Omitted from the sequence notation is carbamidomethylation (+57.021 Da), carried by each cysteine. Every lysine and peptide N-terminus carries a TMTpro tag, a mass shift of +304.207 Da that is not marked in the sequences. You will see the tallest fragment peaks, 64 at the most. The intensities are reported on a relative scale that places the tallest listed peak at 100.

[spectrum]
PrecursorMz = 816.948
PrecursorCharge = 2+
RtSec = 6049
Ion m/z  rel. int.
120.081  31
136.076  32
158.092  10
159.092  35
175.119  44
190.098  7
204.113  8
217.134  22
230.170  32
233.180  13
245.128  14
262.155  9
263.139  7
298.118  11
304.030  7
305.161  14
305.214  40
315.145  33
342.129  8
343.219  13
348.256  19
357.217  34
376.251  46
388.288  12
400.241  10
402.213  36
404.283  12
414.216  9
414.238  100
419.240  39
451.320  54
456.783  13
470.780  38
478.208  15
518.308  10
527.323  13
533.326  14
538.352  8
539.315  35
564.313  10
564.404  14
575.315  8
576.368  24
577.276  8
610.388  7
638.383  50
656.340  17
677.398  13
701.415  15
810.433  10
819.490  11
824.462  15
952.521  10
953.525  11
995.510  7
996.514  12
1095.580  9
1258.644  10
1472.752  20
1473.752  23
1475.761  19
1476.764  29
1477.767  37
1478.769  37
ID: AYVWQYVPFR
Estimated confidence: secure, 99%
Modified residues: only the fixed ones
Chemical formula: C75[13C]7H114N16[15N]2O17
Monoisotopic mass: 1631.8785 Da
Cleavages seen: 8 of 9
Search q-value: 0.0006
Neutral mass: 1631.881 Da
Ion assignments: imm(F) 120.081, imm(Y) 136.076, y1-NH3 158.092, imm(W) 159.092, y1 175.119, y2-NH3 305.161, whole tag 305.214, a1 348.256, b1 376.251, y3-NH3 402.213, internal-VWQ 414.216, y3 419.240, internal-WQY 478.208, y4 518.308, b2 539.315, internal-YVWQ 577.276, a3 610.388, b3 638.383, b4 824.462, b5 952.521, b5 isotope 953.525, y7 995.510

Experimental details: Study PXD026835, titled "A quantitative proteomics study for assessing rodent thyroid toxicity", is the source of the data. Sample organism: Rattus norvegicus. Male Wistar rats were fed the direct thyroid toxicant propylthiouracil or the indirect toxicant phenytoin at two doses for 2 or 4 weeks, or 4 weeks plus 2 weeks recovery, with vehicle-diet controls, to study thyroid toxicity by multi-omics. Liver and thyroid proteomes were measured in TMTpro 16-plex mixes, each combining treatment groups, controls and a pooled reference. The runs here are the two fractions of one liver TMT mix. Experimental condition: strain: Wistar (RjHan:WI), male; material: liver; fraction: 1. Digest: trypsin. Fragmentation was carried out by HCD, with Q Exactive HF as the instrument.